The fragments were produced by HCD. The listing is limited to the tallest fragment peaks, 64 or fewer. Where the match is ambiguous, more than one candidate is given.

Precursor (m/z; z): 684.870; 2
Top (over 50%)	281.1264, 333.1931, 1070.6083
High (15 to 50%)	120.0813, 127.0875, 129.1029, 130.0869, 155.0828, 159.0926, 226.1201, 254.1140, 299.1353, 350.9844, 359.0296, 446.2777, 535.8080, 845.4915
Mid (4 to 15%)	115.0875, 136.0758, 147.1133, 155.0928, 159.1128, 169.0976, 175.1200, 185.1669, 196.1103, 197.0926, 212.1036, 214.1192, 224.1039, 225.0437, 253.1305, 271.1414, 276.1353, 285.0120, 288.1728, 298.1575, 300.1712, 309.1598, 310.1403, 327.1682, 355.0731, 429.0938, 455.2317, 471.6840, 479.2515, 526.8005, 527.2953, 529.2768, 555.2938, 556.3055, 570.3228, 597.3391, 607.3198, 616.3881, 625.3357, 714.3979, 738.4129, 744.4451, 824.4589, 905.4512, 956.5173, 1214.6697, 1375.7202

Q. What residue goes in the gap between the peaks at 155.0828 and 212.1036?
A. Taking the difference yields 57.0208, in agreement with glycine (G), residue mass 57.0215.

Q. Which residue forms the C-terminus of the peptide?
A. Lysine [K].

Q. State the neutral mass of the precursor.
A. Subtract 1.00728 from the m/z and multiply the result by 2: 1367.725 Da.

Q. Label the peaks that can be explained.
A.
mz,ion
147.11,y1
333.19,y2
446.28,y3
616.39,y5
744.45,y6
845.49,y7
1070.61,y9
535.81,y9^2
1214.67,y11
155.08,b2
212.10,b3
299.14,b4
129.10,y1-18
130.09,y1-17
956.52,y8-17
526.80,y9-18^2
527.30,y9-17^2
570.32,y10-18^2
281.13,b4-18
905.45,b10-18
127.09,a2
271.14,a4
226.12,internal-PQ
300.17,internal-IW
309.16,internal-PQT-18
327.17,internal-PQT
625.34,internal-PQTQGI
159.09,imm. W

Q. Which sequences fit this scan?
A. GPGSPQTQGIIWK
Estimated confidence: high, 99%
Other possibilities: nothing close

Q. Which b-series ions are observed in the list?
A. b2, b3 and b4.

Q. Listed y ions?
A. y1, y2, y3, y5, y6, y7, y9 and y11.